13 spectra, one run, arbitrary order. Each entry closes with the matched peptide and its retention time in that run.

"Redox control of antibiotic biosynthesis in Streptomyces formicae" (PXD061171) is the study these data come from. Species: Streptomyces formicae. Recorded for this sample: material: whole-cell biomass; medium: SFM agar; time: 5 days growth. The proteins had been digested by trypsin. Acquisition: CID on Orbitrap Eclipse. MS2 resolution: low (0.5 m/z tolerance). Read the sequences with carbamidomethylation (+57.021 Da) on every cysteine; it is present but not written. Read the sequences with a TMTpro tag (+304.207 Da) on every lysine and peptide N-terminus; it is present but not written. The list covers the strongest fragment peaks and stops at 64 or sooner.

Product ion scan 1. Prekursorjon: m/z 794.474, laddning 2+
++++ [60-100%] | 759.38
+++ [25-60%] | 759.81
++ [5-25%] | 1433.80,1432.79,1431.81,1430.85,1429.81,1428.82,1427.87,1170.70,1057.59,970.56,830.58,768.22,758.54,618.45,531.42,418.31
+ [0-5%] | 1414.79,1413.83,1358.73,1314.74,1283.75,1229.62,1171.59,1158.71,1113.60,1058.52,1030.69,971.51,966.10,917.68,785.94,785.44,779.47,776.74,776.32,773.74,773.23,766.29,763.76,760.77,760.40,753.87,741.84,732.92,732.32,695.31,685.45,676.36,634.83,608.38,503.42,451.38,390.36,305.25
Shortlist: {"LISPDSLQGVVR": "secure, 99%"}
Peak labels:
y11+: 1170.70
y7+: 758.54
y10+: 1057.59
b1+: 418.31
b5+: 830.58
y9+: 970.56
b2+: 531.42
b3+: 618.45
b11+: 1413.83
y11+ iso1: 1171.59
precursor-H2O++: 785.44
a1+: 390.36
b8+: 1158.71
b10+: 1314.74
y9+ iso1: 971.51
y10+ iso1: 1058.52
b11+ iso1: 1414.79
b7+: 1030.69
Elution time: 80.5 minutes

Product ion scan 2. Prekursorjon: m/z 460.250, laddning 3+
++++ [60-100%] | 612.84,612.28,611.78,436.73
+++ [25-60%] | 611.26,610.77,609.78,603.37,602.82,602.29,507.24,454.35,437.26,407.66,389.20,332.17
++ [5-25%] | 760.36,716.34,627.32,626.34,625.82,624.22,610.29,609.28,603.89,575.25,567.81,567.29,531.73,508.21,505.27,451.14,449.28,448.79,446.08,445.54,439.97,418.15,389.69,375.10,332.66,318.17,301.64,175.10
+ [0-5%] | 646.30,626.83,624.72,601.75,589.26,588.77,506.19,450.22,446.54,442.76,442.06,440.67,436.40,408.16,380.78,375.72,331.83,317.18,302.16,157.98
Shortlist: {"SDRNPSTAAR": "secure, 99%"}
Peak labels:
y8++: 436.73
b9++: 602.82
y6+: 602.29
b4++: 389.20
b2+: 507.24
precursor-H2O+++: 454.35
b3++: 332.17
b8++: 567.29
y7+: 716.34
y1+: 175.10
y5+: 505.27
y6++: 301.64
b4-NH3+: 760.36
b7++: 531.73
y4+: 418.15
b2+ iso1: 508.21
b3-NH3+: 646.30
y5+ iso1: 506.19
y3+: 317.18
Elution time: 23.5 minutes

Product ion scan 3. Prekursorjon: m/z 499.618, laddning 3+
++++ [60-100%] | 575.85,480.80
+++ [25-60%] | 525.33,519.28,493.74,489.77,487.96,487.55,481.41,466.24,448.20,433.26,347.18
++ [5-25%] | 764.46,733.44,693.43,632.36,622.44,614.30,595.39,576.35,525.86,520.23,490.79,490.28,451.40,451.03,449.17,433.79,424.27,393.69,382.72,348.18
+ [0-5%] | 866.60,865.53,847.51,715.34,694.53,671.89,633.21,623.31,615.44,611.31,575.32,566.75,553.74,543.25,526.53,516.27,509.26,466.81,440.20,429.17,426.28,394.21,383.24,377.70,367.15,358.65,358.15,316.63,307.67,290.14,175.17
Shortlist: {"FGLAATLATGDR": "secure, 99%"}
Peak labels:
b7-H2O++: 480.80
b9++: 575.85
y5+: 519.28
b8++: 525.33
precursor-H2O+++: 493.74
y3+: 347.18
y4+: 448.20
a2+: 481.41
b6++: 433.26
b7++: 489.77
a1+ or b6-H2O++: 424.27
y6+: 632.36
y5+ iso1: 520.23
b3+: 622.44
b4+: 693.43
y4+ iso1: 449.17
b5+: 764.46
y7+: 733.44
y2+: 290.14
b6+: 865.53
b6-H2O+: 847.51
b2+: 509.26
b4+ iso1: 694.53
b3+ iso1: 623.31
y1+: 175.17
y6+ iso1: 633.21
b6+ iso1: 866.60
Elution time: 80.5 minutes

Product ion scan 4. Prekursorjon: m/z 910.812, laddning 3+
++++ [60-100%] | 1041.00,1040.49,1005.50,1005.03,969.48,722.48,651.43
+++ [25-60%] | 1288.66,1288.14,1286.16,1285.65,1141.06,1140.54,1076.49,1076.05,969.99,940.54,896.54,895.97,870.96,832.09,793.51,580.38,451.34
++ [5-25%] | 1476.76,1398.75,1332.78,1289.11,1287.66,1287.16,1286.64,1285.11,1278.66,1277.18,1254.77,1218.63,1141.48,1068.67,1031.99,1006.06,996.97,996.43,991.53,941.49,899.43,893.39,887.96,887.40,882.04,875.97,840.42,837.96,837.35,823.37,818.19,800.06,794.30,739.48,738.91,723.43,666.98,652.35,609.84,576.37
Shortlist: {"RDTWQNLNGSWQFAAAEK": "secure, 99%"}
Peak labels:
b14++: 1005.03
b15++: 1041.00
y4+: 722.48
y3+: 651.43
b13++: 969.48
b11++: 832.09
b12++: 895.97
y5+: 793.51
b16++: 1076.05
b17++: 1140.54
y6+: 940.54
y2+: 580.38
y1+: 451.34
y7+: 1068.67
y4+ iso1: 723.43
b10++: 738.91
b2+: 576.37
b5+: 991.53
y3+ iso1: 652.35
b7+: 1218.63
y6+ iso1: 941.49
b8+: 1332.78
b10+: 1476.76
b8++: 666.98
y8+: 1254.77
b7++: 609.84
y10+: 1398.75
Elution time: 78.2 minutes

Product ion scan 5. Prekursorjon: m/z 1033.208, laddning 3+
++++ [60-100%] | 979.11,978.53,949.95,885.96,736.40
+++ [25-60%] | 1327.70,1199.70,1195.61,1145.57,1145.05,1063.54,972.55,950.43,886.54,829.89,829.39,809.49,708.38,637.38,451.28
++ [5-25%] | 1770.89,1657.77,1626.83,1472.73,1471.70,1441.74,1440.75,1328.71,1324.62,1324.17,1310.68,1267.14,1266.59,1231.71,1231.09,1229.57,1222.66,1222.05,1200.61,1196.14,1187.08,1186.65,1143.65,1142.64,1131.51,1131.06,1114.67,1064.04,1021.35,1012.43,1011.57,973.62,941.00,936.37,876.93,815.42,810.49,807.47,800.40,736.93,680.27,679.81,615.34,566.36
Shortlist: {"SGNVHTVDDELWIQGIGYTAADK": "secure, 99%"}
Peak labels:
b15++: 978.53
b14++: 949.95
b13++: 885.96
b11++: 736.40
b12++: 829.39
y9+: 1199.70
y5+: 809.49
y10+: 1327.70
y3+: 637.38
b17++: 1063.54
b18++: 1145.05
y6+: 972.55
y1+: 451.28
y4+: 708.38
b19++: 1195.61
b22++: 1324.17
b20++: 1231.09
b10++: 679.81
y7-H2O+: 1011.57
y9+ iso1: 1200.61
b11+: 1471.70
y2+: 566.36
b21++: 1266.59
y11+: 1440.75
y8+: 1142.64
y10-NH3+: 1310.68
b19-H2O++: 1186.65
y10+ iso1: 1328.71
b9++: 615.34
y11+ iso1: 1441.74
y5+ iso1: 810.49
b13+: 1770.89
y12+: 1626.83
b13-H2O++: 876.93
y7-H2O+ iso1: 1012.43
b11+ iso1: 1472.73
b8+: 1114.67
b12+: 1657.77
b9+: 1229.57
b14-H2O++: 941.00
y8+ iso1: 1143.65
y6+ iso1: 973.62
Elution time: 83.2 minutes

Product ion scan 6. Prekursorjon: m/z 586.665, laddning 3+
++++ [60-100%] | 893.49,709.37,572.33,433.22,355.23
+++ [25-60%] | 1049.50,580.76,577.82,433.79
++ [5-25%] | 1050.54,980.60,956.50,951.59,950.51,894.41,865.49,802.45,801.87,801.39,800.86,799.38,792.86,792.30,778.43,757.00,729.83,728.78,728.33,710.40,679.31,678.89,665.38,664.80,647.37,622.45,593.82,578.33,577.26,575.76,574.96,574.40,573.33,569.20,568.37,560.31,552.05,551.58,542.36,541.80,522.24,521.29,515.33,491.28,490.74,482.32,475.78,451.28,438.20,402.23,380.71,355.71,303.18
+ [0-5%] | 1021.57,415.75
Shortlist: {"SVSSLDGVHGLVGAR": "secure, 99%"}
Peak labels:
y6+: 572.33
y7++: 355.23
y9++: 433.22
y7+: 709.37
b6+: 893.49
precursor-H2O+++: 580.76
b8+: 1049.50
b7+: 950.51
b3-H2O+: 560.31
b4+: 665.38
b10++: 622.45
b6+ iso1: 894.41
b8+ iso1: 1050.54
y6+ iso1: 573.33
y7+ iso1: 710.40
y4+: 402.23
b4-H2O+: 647.37
b12++: 728.33
b11++: 678.89
y5+: 515.33
b2+: 491.28
y9+: 865.49
b3+: 578.33
y3+: 303.18
y10+: 980.60
b9++: 593.82
b13++: 757.00
b7++: 475.78
y10++: 490.74
b5+: 778.43
b7+ iso1: 951.59
Elution time: 63.0 minutes

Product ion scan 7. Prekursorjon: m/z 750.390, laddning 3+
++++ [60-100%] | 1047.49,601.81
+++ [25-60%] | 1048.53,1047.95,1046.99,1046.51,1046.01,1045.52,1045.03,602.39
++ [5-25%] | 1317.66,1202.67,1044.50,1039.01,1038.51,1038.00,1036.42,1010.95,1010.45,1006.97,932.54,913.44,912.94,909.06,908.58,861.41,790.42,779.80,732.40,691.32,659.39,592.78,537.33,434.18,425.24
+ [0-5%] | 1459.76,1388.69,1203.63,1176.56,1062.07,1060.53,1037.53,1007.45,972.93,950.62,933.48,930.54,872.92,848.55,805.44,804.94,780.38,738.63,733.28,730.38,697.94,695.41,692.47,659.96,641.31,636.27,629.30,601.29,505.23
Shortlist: {"EAGEVAADEKSESYR": "secure, 99%"}
Peak labels:
b8+: 1047.49
y7++: 601.81
y8++: 659.39
y14++: 908.58
b4+: 691.32
b7+: 932.54
b12++: 912.94
b14++: 1038.00
b6+: 861.41
b5+: 790.42
y11++: 779.80
b1+: 434.18
y3+: 425.24
y7+: 1202.67
y8+: 1317.66
b10++: 804.94
y10++: 730.38
b9+: 1176.56
y7+ iso1: 1203.63
b7+ iso1: 933.48
b2+: 505.23
y9+: 1388.69
y5+: 641.31
y13++: 872.92
b4+ iso1: 692.47
y10+: 1459.76
Elution time: 44.4 minutes

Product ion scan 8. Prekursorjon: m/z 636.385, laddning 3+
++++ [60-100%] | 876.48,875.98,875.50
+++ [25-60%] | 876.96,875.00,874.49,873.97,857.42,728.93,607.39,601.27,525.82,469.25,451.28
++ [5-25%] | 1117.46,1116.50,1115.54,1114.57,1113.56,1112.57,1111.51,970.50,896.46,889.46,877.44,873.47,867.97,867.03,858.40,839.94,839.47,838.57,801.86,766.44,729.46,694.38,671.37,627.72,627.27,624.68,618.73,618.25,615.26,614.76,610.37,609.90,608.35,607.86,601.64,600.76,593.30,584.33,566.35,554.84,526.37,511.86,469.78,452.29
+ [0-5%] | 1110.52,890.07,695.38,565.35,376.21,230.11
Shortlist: {"AKEIYGADK": "secure, 99%"}
Peak labels:
b4++: 525.82
b5++: 607.39
y1+: 451.28
y5+: 857.42
b8++: 728.93
b3++: 469.25
y4+: 694.38
y5-H2O+: 839.47
b7++: 671.37
y2+: 566.35
y6+: 970.50
y1+ iso1: 452.29
y5+ iso1: 858.40
y8++: 766.44
y4+ iso1: 695.38
b1+: 376.21
Elution time: 55.4 minutes

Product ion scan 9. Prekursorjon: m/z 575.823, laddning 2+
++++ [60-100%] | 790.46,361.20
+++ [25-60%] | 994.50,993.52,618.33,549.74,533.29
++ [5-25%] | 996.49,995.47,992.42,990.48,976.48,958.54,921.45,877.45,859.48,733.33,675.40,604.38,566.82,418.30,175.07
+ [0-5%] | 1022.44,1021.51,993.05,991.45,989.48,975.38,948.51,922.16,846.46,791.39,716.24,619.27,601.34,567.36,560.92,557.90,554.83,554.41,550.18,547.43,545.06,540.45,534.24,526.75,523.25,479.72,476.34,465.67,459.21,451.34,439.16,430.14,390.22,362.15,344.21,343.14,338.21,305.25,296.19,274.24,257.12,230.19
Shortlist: {"LDAADSVR": "secure, 99%"}
Peak labels:
b5+: 790.46
y3+: 361.20
y6+: 618.33
b2+: 533.29
b7+: 976.48
precursor-H2O++: 566.82
y7+: 733.33
b7-H2O+: 958.54
b1+: 418.30
b6+: 877.45
b6-H2O+: 859.48
y1+: 175.07
b4+: 675.40
b3+: 604.38
y6+ iso1: 619.27
b5+ iso1: 791.39
a1+: 390.22
b2+ iso1: 534.24
y3-H2O+: 343.14
y3+ iso1: 362.15
Elution time: 49.2 minutes

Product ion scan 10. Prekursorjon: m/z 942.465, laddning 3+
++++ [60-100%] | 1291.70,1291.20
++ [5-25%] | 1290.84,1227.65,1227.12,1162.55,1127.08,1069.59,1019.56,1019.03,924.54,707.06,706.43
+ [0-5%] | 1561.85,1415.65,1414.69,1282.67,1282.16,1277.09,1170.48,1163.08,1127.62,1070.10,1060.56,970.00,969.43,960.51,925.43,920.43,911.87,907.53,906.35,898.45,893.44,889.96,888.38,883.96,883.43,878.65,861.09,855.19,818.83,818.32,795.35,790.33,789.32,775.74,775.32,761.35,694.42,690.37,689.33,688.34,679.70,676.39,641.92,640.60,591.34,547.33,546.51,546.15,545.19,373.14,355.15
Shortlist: {"AEDKETEPQETAVTDAEQPE": "secure, 99%"}
Peak labels:
b18++: 1291.20
b13++: 1019.03
b7++: 706.43
b17++: 1227.12
b14++: 1069.59
b16++: 1162.55
b15++: 1127.08
y7+: 789.32
b12++: 969.43
y13+: 1414.69
b10++: 883.43
b18-H2O++: 1282.16
y13+ iso1: 1415.65
b6+: 1282.67
y7+ iso1: 790.33
Elution time: 53.4 minutes

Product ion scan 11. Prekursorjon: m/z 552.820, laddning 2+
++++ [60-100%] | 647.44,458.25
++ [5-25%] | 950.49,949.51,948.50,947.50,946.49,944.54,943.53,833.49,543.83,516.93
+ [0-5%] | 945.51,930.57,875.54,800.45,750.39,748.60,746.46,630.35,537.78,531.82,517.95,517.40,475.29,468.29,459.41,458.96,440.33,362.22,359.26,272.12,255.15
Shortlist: {"GLGDVSPR": "secure, 99%"}
Peak labels:
b4+: 647.44
y4+: 458.25
b6+: 833.49
precursor-H2O++: 543.83
y2-NH3+: 255.15
b5+: 746.46
b2+: 475.29
y4-H2O+: 440.33
b1+: 362.22
y3+: 359.26
b7+: 930.57
Elution time: 50.0 minutes

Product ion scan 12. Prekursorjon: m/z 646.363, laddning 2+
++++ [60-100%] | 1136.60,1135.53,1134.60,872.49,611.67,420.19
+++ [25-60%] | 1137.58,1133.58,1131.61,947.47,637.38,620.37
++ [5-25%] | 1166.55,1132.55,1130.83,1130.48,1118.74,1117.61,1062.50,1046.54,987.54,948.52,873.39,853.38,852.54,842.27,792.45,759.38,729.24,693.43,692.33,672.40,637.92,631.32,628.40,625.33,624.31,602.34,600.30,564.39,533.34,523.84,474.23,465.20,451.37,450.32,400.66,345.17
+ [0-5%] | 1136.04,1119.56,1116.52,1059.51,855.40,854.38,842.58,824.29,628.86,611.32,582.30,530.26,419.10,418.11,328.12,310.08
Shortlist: {"DLSPTEVAR": "secure, 99%"}
Peak labels:
y8+: 872.49
b1+: 420.19
b6+: 947.47
precursor-H2O++: 637.38
b3+: 620.37
b8+: 1117.61
y3+: 345.17
b7+: 1046.54
b2+: 533.34
y8+ iso1: 873.39
y6+: 672.40
y7+: 759.38
b8+ iso1: 1118.74
y4+: 474.23
b3-H2O+: 602.34
b6+ iso1: 948.52
y8-NH3+: 855.40
Elution time: 50.7 minutes

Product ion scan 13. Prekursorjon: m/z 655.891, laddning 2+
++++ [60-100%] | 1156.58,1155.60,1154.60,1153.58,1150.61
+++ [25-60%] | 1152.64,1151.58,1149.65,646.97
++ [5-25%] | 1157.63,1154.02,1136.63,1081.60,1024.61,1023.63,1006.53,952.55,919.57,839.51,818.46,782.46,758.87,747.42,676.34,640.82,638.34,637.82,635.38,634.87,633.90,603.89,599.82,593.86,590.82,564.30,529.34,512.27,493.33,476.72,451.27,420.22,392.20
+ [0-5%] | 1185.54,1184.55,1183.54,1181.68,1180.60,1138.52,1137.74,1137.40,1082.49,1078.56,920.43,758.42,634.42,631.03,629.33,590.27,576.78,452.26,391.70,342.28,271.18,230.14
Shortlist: {"STAAFGLALR": "secure, 99%"}
Peak labels:
precursor-H2O++: 646.97
b9+: 1136.63
b6+: 839.51
b8+: 1023.63
y9+: 919.57
b4+: 635.38
b7+: 952.55
y9-H2O++: 451.27
b3+: 564.30
b5+: 782.46
y7+: 747.42
y8+: 818.46
b1+: 392.20
y6+: 676.34
b2+: 493.33
b8+ iso1: 1024.61
y5+: 529.34
y3-NH3+: 342.28
y9+ iso1: 920.43
y2-NH3+: 271.18
Elution time: 74.3 minutes